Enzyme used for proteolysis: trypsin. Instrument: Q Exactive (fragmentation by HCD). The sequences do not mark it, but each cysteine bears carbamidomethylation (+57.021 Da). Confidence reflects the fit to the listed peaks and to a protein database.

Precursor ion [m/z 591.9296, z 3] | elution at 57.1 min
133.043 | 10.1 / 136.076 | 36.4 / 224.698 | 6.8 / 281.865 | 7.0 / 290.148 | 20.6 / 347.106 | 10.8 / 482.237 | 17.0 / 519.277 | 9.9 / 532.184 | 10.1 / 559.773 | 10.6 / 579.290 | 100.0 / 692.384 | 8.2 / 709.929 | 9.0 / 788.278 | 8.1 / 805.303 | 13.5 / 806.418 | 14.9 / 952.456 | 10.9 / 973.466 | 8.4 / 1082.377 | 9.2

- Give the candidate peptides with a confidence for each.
  #1 CGEGQLCYNLPGSYR | near certain, 99%

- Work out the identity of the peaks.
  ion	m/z
y5	579.290
Y immonium	136.076
y5++	290.148
y4	482.237
y7	806.418
b7	805.303
y8-NH3	952.456
b3	347.106
a1	133.043
b5	532.184
y6	692.384
b7-NH3	788.278

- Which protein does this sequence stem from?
  Fibulin-2 (Fbln2, P37889), residues 906 to 920.